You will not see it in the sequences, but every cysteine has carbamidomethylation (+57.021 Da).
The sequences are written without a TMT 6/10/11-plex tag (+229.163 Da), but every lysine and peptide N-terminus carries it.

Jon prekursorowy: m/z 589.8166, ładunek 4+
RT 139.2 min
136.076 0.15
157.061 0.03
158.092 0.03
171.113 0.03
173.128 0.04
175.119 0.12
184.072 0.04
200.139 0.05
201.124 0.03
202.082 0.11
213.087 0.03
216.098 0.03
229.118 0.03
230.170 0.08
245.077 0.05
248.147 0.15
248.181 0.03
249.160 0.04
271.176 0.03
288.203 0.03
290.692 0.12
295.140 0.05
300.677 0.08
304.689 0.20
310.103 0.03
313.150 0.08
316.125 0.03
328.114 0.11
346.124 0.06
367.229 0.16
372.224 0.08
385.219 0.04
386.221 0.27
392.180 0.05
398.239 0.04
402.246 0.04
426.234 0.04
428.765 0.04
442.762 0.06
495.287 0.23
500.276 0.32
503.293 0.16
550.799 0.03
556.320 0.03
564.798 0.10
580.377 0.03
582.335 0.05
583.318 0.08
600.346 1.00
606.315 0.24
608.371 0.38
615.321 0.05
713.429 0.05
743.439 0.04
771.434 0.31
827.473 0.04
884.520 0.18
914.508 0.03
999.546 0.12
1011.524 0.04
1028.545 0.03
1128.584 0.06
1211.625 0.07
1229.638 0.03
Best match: HQLYIDETVNSNIPTNLR
Probability: 99%
Molecular formula: C100[13C]4H167N28[15N]O33; Calculated monoisotopic mass: 2355.2386 Da; Mass error: -0.5 ppm; Bond coverage: 17 of 17; Source protein: Fibrinogen beta chain (FGB, P02675); Protein positions: 179-196; Protein's organism: Homo sapiens
Peaks accounted for: y5 = 600.346; b3 = 608.371; b6^2 = 500.276; b4 = 771.434; b4^2 = 386.221; b8-18^2 = 606.315; b2 = 495.287; b3^2 = 304.689; b5 = 884.520; b1 = 367.229; y4 = 503.293; b2^2 = 248.147; Y immonium = 136.076; b6 = 999.546; y1 = 175.119; internal DET-18 = 328.114; internal NS = 202.082; b7^2 = 564.798; internal PTN = 313.150; y5^2 = 300.677; tag ion = 230.170; y5-17 = 583.318; b8-18 = 1211.625; internal DET = 346.124; b5^2 = 442.762; b7 = 1128.584; internal PTN-18 = 295.140; internal DE = 245.077; b8^2 = 615.321; y6 = 713.429; internal YID = 392.180; y5-18 = 582.335; internal NIPT = 426.234; a4 = 743.439; y3 = 402.246; internal NS-18 = 184.072; internal TV-28 = 173.128; y9-17 = 1011.524; y3-17 = 385.219; y7 = 827.473; a3 = 580.377; y9 = 1028.545; y2 = 288.203; internal ID = 229.118; b8 = 1229.638; y8 = 914.508; y1-17 = 158.092; internal NSN = 316.125; internal TV = 201.124; y2-17 = 271.176; internal TN = 216.098

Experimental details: Sample: Homo sapiens. Sample details: material: lung tissue; clinical group: never-smoker lung adenocarcinoma without EGFR or ALK alteration; extract: tryptic peptides, high-pH reversed-phase fraction, global proteome; fraction: 11. Cleavage enzyme: trypsin. Acquisition details: instrument Q Exactive, fragmentation HCD.